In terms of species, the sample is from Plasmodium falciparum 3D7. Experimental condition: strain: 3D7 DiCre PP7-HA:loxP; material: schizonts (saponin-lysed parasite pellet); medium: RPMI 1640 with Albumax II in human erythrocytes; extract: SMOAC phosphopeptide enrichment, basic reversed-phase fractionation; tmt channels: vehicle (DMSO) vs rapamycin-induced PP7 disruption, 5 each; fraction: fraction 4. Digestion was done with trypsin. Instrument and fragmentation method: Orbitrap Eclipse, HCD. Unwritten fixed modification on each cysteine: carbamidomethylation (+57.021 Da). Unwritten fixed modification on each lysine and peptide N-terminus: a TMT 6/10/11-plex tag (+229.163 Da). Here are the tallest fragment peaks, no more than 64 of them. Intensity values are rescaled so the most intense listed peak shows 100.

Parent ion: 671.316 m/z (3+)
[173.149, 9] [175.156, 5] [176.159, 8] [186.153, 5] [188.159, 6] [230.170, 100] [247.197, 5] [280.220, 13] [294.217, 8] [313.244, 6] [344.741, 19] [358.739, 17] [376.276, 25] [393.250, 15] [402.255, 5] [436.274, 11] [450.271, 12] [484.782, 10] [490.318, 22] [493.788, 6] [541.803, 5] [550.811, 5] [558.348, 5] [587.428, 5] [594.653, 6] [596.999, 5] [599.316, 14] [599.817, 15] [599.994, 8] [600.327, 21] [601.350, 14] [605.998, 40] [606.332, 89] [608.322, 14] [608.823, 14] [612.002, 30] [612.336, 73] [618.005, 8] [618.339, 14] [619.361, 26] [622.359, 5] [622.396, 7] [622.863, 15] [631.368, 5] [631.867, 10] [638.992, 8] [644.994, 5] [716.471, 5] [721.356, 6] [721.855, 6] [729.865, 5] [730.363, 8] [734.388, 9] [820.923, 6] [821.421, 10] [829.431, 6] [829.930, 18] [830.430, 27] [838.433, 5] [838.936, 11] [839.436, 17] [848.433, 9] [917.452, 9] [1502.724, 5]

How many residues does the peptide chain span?
10 residues.

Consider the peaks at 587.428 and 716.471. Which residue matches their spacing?
That is a gap of 129.043, so it matches glutamate (E) (residue mass 129.043).

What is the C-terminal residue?
Lysine, written K.

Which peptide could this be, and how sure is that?
KES[Phospho]NS[Phospho]NDENK (prob. 0.99)

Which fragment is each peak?
230.170 → cleaved tag
294.217 → b1++
358.739 → b2++
376.276 → y1+
393.250 → b3-H3PO4++
450.271 → b4-H3PO4++
490.318 → y2+
587.428 → b1+
601.350 → y3-H2O+
619.361 → y3+
716.471 → b2+
734.388 → y4+
848.433 → y5+
917.452 → y6-H3PO4+

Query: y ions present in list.
y1, y2, y3, y4 and y5.

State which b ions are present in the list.
b1 and b2.

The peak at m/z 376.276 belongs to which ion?
The signal at m/z 376.276 corresponds to y1+, namely the last residue (K), charge 1+.

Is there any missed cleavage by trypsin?
1: after K1.